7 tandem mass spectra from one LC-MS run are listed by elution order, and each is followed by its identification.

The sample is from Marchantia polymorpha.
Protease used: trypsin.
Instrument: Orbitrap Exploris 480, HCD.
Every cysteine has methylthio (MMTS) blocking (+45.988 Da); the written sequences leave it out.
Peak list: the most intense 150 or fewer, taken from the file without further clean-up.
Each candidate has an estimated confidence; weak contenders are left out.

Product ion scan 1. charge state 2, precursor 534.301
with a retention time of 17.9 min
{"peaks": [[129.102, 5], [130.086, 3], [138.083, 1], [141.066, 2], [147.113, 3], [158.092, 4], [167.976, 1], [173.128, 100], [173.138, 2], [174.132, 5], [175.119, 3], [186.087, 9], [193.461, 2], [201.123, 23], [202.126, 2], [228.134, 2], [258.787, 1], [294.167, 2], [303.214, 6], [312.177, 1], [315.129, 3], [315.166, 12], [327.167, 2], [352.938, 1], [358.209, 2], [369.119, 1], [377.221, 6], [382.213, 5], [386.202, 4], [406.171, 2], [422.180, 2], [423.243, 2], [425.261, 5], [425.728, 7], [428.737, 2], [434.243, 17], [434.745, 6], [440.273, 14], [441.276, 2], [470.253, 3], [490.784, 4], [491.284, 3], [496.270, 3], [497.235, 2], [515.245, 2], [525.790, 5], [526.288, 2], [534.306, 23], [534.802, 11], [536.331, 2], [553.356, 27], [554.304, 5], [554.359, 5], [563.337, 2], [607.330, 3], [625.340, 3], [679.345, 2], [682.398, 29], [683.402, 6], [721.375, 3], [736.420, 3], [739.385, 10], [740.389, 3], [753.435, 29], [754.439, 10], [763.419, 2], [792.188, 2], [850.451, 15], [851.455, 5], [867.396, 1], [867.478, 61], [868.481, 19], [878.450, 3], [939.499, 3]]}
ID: SLNAEIHRK (prob. 99%)
Monoisotopic mass: 1066.5883 Da
Bonds covered: 8 of 8
Observed mass: 1066.587 Da
Fragment annotation:
173.13: a2
867.48: y7
682.40: y5
753.44: y6
553.36: y4
201.12: b2
868.48: y7 M+1
434.24: y7^2+
850.45: y7-NH3
440.27: y3
315.17: b3
754.44: y6 M+1
186.09: int. NA
425.73: y7-NH3^2+
303.21: y2
683.40: y5 M+1
377.22: y6^2+
434.75: y7^2+ M+1
129.10: y1-H2O
525.79: prec-NH3^2+
174.13: a2 M+1
554.36: y4 M+1
851.46: y7-NH3 M+1
158.09: int. NA-CO
490.78: y8^2+
386.20: b4
147.11: y1
130.09: y1-NH3
315.13: int. NAE
491.28: y8^2+ M+1
202.13: b2 M+1
441.28: y3 M+1
228.13: int. LN
536.33: y4-NH3
294.17: int. HR
423.24: y3-NH3
515.25: b5
526.29: prec-NH3^2+ M+1
497.24: b5-H2O
358.21: a4

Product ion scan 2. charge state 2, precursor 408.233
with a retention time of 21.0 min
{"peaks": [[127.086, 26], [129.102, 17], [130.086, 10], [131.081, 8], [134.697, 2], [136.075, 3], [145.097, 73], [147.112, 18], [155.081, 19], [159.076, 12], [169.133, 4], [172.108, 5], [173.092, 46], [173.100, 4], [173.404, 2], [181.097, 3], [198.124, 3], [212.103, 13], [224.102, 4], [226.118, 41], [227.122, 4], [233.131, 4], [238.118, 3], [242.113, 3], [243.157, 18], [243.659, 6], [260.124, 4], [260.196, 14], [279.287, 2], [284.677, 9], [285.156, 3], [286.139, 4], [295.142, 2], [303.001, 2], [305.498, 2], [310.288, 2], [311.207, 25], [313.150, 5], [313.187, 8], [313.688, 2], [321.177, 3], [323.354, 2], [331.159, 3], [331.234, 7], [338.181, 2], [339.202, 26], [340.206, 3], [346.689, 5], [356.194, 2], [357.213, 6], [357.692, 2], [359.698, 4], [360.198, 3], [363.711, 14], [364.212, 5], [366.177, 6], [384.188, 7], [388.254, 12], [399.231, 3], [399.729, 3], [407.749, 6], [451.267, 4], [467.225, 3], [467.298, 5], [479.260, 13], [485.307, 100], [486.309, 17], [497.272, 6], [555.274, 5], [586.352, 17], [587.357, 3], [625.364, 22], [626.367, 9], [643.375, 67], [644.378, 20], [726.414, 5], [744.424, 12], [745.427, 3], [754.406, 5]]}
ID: ATGTPGAIK (prob. 99%)
Monoisotopic mass: 814.4549 Da
Bonds covered: 8 of 8
Observed mass: 814.451 Da
Fragment annotation:
485.31: y5
145.10: a2
643.38: y7
173.09: b2
226.12: int. PGA
339.20: int. PGAI
625.36: y7-H2O
644.38: y7 M+1
155.08: b2-H2O
243.16: y5^2+
147.11: y1
129.10: y1-H2O
486.31: y5 M+1
586.35: y6
260.20: y2
363.71: y8-H2O^2+
212.10: b3-H2O
744.42: y8
388.25: y4
159.08: int. TG
130.09: y1-NH3
284.68: y6-H2O^2+
626.37: y7-H2O M+1
131.08: int. TG-CO
313.19: y7-H2O^2+
331.23: y3
243.66: y5^2+ M+1
726.41: y8-H2O
364.21: y8-H2O^2+ M+1
313.15: b4-H2O
227.12: int. PGA M+1
260.12: int. TGT
587.36: y6 M+1
745.43: y8 M+1
340.21: int. PGAI M+1
467.23: b6-H2O
242.11: int. TGT-H2O
331.16: b4
399.23: prec-H2O^2+
313.69: y7-H2O^2+ M+1

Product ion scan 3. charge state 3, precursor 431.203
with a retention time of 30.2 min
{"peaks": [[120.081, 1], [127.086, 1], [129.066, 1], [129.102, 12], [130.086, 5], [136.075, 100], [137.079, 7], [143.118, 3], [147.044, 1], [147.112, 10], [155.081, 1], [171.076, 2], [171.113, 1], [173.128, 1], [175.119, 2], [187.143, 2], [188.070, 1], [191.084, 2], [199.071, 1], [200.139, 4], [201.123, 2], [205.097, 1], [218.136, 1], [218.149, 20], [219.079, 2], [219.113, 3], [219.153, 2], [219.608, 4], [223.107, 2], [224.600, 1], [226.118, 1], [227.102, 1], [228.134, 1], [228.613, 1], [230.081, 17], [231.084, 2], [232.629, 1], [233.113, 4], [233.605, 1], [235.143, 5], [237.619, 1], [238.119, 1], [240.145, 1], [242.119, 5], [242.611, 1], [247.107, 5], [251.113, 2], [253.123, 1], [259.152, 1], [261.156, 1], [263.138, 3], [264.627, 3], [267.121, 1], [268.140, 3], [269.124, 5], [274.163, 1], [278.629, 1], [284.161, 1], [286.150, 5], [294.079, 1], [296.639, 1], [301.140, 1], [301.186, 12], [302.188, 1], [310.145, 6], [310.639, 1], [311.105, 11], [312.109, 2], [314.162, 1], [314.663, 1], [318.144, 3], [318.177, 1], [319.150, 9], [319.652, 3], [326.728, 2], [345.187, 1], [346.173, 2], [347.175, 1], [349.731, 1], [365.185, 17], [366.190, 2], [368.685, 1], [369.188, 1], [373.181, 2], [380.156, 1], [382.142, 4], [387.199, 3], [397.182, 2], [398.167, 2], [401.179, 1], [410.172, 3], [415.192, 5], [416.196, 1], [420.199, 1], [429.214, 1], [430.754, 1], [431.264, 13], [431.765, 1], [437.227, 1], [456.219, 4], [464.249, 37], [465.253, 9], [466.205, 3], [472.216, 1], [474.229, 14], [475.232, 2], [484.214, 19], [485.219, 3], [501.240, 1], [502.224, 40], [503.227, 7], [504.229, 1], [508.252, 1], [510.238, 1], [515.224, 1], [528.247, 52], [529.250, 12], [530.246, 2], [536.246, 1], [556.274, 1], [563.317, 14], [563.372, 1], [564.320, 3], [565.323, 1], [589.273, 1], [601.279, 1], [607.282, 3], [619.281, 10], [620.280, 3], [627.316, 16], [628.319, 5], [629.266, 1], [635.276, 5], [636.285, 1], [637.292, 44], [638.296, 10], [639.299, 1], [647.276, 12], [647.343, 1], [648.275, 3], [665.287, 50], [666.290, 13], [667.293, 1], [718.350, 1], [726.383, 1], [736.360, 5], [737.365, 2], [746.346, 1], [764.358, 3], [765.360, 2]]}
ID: ERESYVYM(ox)AK (prob. 99%)
Monoisotopic mass: 1290.5914 Da
Bonds covered: 8 of 9
Observed mass: 1290.587 Da
Fragment annotation:
136.08: Imm-Y
528.25: y4
665.29: b5
637.29: a5
502.22: b4
464.25: y4-CH4SO
218.15: y2
484.21: b4-H2O
365.19: y3
627.32: y5
474.23: a4
563.32: y5-CH4SO
666.29: b5 M+1
301.19: y3-CH4SO
529.25: y4 M+1
129.10: y1-H2O
647.28: b5-H2O
311.11: int. YM(ox)
147.11: y1
638.30: a5 M+1
465.25: y4-CH4SO M+1
137.08: Imm-Y M+1
503.23: b4 M+1
269.12: b2-NH3
415.19: b3
235.14: int. YV-CO
130.09: y1-NH3
736.36: a6
628.32: y5 M+1
286.15: b2
382.14: int. YM(ox)A
200.14: y2-H2O
648.28: b5-H2O M+1
564.32: y5-CH4SO M+1
485.22: b4-H2O M+1
764.36: b6
268.14: b2-H2O
387.20: a3
410.17: int. VYM(ox)
263.14: int. YV
264.63: y4^2+
219.08: int. M(ox)A
366.19: y3 M+1
397.18: b3-H2O
191.08: int. M(ox)A-CO
475.23: a4 M+1
373.18: int. RES
219.15: y2 M+1
737.37: a6 M+1
312.11: int. YM(ox) M+1
201.12: y2-NH3
398.17: b3-NH3
765.36: b6 M+1
667.29: b5 M+2
314.16: y5^2+
232.63: y4-CH4SO^2+
242.61: b4-H2O^2+
639.30: a5 M+2
510.24: y4-H2O
302.19: y3-CH4SO M+1
565.32: y5-CH4SO M+2
746.35: b6-H2O
416.20: b3 M+1
726.38: y6-CH4SO
536.25: int. RESY
347.18: y3-H2O
504.23: b4 M+2
314.66: y5^2+ M+1

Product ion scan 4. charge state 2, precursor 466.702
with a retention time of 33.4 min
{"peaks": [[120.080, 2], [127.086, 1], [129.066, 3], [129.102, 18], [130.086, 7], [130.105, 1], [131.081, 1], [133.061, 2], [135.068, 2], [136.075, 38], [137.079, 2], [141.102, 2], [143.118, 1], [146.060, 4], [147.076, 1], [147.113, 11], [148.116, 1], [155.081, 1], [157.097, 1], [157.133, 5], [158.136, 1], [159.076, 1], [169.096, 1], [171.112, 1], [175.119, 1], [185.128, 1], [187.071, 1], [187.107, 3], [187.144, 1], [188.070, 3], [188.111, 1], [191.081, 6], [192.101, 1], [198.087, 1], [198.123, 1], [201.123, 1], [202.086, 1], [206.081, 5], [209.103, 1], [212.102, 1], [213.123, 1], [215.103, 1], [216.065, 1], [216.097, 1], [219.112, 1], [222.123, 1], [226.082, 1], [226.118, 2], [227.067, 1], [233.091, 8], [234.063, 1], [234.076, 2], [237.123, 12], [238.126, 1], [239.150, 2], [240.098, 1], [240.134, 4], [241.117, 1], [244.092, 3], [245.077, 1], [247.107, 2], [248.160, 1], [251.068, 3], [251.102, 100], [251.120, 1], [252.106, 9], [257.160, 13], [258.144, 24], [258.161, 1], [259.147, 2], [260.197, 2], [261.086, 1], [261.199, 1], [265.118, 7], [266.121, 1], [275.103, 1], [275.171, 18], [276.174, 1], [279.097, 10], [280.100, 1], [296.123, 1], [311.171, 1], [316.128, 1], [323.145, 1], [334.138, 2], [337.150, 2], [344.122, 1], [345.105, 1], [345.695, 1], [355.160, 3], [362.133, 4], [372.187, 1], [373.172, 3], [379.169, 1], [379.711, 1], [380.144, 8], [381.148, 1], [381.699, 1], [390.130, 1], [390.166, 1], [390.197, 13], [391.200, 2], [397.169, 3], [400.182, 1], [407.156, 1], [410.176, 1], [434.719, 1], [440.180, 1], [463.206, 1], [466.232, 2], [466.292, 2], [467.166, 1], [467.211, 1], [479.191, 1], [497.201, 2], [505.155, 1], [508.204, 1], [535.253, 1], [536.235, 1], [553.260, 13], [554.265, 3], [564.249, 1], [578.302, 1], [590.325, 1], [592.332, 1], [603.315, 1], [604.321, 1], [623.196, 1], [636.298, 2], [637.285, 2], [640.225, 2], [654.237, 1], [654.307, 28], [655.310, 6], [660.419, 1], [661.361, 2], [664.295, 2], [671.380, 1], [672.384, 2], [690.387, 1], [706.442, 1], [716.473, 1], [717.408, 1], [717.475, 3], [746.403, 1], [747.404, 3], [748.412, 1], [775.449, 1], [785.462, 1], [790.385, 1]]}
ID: DYTYDQK (prob. 98%)
Monoisotopic mass: 931.3923 Da
Bonds covered: 5 of 6
Observed mass: 931.389 Da
Fragment annotation:
251.10: a2
136.08: Imm-Y
654.31: y5
258.14: y2-NH3
275.17: y2
129.10: y1-H2O
553.26: y4
390.20: y3
257.16: y2-H2O
237.12: int. YT-CO
147.11: y1
279.10: b2
252.11: a2 M+1
380.14: b3
130.09: y1-NH3
265.12: int. YT
655.31: y5 M+1
362.13: b3-H2O
244.09: int. DQ
373.17: y3-NH3
554.27: y4 M+1
137.08: Imm-Y M+1
247.11: int. YT-H2O
640.23: b5-H2O
637.29: y5-NH3
391.20: y3 M+1
259.15: y2-NH3 M+1
636.30: y5-H2O
238.13: int. YT-CO M+1
407.16: int. YDQ
261.09: b2-H2O
508.20: int. TYDQ
276.17: y2 M+1
400.18: y6-H2O^2+
130.11: y1-H2O M+1
372.19: y3-H2O
536.24: y4-NH3
216.10: int. DQ-CO
381.15: b3 M+1
258.16: y2-H2O M+1
148.12: y1 M+1
280.10: b2 M+1
266.12: int. YT M+1
535.25: y4-H2O

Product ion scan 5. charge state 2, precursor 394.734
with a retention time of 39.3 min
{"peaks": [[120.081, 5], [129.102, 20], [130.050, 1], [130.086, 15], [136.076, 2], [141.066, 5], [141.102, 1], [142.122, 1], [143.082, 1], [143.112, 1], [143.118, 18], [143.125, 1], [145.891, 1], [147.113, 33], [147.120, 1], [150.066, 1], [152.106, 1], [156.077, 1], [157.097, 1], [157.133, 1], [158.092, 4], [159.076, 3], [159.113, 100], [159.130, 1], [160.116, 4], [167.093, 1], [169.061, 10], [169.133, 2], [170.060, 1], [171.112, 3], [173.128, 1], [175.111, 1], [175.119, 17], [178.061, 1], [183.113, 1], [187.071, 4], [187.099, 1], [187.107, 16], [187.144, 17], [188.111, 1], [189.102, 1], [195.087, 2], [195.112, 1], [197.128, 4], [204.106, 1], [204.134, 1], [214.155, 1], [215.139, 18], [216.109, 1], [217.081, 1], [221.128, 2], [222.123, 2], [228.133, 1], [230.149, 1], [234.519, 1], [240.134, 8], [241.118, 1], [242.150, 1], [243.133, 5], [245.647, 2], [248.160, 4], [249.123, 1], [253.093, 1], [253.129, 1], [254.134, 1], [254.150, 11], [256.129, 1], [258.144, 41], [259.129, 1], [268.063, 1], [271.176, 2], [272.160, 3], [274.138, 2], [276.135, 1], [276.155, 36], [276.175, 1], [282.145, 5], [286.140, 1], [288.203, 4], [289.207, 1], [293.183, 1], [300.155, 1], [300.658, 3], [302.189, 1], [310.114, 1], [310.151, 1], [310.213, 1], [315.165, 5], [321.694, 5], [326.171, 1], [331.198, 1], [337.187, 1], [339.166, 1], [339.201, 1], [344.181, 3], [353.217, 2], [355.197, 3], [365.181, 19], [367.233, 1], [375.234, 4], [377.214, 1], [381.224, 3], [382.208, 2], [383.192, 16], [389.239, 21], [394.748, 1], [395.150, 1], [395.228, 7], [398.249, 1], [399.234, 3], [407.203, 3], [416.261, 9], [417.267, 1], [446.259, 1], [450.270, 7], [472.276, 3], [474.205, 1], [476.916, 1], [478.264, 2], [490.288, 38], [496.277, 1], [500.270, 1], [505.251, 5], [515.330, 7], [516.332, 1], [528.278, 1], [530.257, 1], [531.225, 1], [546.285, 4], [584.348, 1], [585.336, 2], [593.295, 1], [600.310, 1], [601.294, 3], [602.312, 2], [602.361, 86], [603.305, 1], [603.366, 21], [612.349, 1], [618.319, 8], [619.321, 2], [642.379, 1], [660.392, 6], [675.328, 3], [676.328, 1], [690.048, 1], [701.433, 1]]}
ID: SVSVQLR (prob. 95%)
Monoisotopic mass: 787.4552 Da
Bonds covered: 6 of 6
Observed mass: 787.453 Da
Fragment annotation:
159.11: a2
602.36: y5
603.37: y5 M+1
175.12: y1
187.11: b2
416.26: y3
515.33: y4
315.17: int. SVQ
160.12: a2 M+1
288.20: y2
158.09: y1-NH3
355.20: b4-H2O
399.23: y3-NH3
271.18: y2-NH3
585.34: y5-NH3
274.14: b3
256.13: b3-H2O
584.35: y5-H2O
188.11: b2 M+1
516.33: y4 M+1
398.25: y3-H2O
701.43: y6
289.21: y2 M+1
417.27: y3 M+1

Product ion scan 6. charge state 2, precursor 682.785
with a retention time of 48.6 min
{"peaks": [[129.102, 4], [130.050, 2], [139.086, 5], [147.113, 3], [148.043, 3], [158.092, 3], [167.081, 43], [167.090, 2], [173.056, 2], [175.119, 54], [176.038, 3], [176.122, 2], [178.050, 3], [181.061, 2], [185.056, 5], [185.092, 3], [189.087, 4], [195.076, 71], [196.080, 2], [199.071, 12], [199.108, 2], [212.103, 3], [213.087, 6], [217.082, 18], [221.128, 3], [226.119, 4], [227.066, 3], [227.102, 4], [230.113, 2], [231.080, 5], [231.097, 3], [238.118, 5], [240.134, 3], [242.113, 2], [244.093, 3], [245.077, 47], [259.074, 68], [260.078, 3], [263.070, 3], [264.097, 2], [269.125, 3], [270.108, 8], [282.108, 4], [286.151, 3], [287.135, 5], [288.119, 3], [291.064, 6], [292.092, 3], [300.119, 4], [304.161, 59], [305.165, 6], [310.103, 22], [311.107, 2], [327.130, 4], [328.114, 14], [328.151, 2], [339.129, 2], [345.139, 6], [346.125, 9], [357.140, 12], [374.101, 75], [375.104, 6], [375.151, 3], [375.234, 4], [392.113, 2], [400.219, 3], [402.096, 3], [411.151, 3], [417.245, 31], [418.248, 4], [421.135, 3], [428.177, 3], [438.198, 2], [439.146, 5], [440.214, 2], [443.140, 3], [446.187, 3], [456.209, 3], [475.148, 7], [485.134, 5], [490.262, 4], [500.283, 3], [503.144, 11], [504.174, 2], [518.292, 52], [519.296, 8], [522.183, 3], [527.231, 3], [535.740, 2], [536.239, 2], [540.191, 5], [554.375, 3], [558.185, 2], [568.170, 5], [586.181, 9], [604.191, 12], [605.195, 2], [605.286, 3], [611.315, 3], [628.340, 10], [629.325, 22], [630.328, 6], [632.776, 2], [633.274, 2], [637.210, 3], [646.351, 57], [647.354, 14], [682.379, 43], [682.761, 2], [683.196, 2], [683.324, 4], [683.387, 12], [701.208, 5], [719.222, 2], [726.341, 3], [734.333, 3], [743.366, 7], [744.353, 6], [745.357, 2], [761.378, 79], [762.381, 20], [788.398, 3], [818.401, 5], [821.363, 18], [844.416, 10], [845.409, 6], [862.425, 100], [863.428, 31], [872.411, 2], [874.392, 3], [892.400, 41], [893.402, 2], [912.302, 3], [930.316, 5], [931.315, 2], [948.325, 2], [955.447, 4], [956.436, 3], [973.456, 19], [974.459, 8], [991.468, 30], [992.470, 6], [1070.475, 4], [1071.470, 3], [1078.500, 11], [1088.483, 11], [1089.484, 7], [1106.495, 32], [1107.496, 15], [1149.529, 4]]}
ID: (pyro)-QM(ox)DETDQTIER (prob. 99%)
Monoisotopic mass: 1363.5562 Da
Bonds covered: 9 of 10
Observed mass: 1363.555 Da
Fragment annotation:
862.43: y7
761.38: y6
374.10: b3
195.08: b2-CH4SO
259.07: b2
304.16: y2
646.35: y5
175.12: y1
518.29: y4
245.08: int. DE
1106.50: y9
863.43: y7 M+1
417.25: y3
991.47: y8
629.33: y5-NH3
310.10: b3-CH4SO
762.38: y6 M+1
973.46: y8-H2O
217.08: int. TD
1107.50: y9 M+1
647.35: y5 M+1
328.11: int. DET-H2O
199.07: int. TD-H2O
604.19: b5
503.14: b4
1088.48: y9-H2O
628.34: y5-H2O
844.42: y7-H2O
346.13: int. DET
586.18: b5-H2O
519.30: y4 M+1
974.46: y8-H2O M+1
743.37: y6-H2O
475.15: a4
1089.48: y9-H2O M+1
744.35: y6-NH3
375.10: b3 M+1
305.17: y2 M+1
992.47: y8 M+1
345.14: int. TDQ
213.09: int. ET-H2O
630.33: y5-NH3 M+1
701.21: b6-H2O
439.15: b4-CH4SO
930.32: b8-H2O
287.14: y2-NH3
231.08: a2
540.19: b5-CH4SO
485.13: b4-H2O
418.25: y3 M+1
327.13: int. TDQ-H2O
189.09: int. TD-CO
500.28: y4-H2O
212.10: int. QT-H2O
260.08: b2 M+1
286.15: y2-H2O
158.09: y1-NH3
263.07: int. M(ox)D
400.22: y3-NH3
231.10: int. ET
227.07: int. DE-H2O
244.09: int. DQ
446.19: int. TDQT
196.08: b2-CH4SO M+1
311.11: b3-CH4SO M+1
392.11: int. M(ox)DE
931.32: b8-H2O M+1
948.33: b8
230.11: int. QT
745.36: y6-NH3 M+1
176.12: y1 M+1
605.20: b5 M+1
719.22: b6

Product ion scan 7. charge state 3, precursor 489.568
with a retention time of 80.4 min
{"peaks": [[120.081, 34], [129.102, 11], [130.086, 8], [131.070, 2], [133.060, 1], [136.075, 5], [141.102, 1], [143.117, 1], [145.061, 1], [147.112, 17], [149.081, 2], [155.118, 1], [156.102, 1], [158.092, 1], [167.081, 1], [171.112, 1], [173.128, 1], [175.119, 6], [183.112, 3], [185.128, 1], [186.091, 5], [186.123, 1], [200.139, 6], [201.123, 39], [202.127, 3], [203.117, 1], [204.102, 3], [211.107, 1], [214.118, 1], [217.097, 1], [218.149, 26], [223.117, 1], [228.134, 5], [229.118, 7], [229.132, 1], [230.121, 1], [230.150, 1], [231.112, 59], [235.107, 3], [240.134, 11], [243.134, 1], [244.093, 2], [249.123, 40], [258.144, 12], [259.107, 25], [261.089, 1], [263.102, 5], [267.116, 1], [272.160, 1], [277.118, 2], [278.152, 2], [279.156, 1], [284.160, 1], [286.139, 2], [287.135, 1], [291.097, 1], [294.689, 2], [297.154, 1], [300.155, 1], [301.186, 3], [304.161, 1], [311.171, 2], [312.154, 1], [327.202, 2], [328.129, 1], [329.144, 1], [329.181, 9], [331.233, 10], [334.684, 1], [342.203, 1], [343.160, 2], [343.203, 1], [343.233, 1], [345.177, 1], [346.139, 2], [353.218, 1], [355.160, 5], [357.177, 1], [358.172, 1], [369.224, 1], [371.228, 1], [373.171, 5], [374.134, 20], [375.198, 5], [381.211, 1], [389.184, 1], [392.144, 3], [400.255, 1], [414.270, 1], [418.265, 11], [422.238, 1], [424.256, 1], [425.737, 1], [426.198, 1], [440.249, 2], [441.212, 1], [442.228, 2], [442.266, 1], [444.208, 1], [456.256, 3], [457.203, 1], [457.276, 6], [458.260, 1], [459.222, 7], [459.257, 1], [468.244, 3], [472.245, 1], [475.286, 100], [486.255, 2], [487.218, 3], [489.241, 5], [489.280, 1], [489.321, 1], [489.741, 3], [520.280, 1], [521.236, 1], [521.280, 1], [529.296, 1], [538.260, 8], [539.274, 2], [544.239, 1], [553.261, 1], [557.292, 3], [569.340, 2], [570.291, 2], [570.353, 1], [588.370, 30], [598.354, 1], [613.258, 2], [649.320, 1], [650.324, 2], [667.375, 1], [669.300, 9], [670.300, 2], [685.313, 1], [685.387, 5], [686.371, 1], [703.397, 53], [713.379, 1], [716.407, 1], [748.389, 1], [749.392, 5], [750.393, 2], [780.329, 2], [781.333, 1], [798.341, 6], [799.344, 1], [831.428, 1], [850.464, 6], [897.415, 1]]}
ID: INVDQVEMYAER (prob. 90%)
Monoisotopic mass: 1465.6871 Da
Bonds covered: 10 of 11
Observed mass: 1465.682 Da
Fragment annotation:
669.30: y5
538.26: y4
200.14: a2
798.34: y6
175.12: y1
136.08: Imm-Y
375.20: y3
228.13: b2
670.30: y5 M+1
780.33: y6-H2O
327.20: b3
442.23: b4
570.29: b5
799.34: y6 M+1
287.14: y2-NH3
211.11: b2-NH3
304.16: y2
358.17: y3-NH3
897.42: y7
158.09: y1-NH3
553.26: b5-NH3
781.33: y6-H2O M+1
521.24: y4-NH3
Likely interfering peptide: EFDLGSLAK, charge 2, m/z 490.26; its peaks: y1 147.11, y2 218.15, b2 277.12, y3 331.23, b3 392.14, y4 418.27, y5 475.29, y6 588.37, y7 703.40, y8 850.46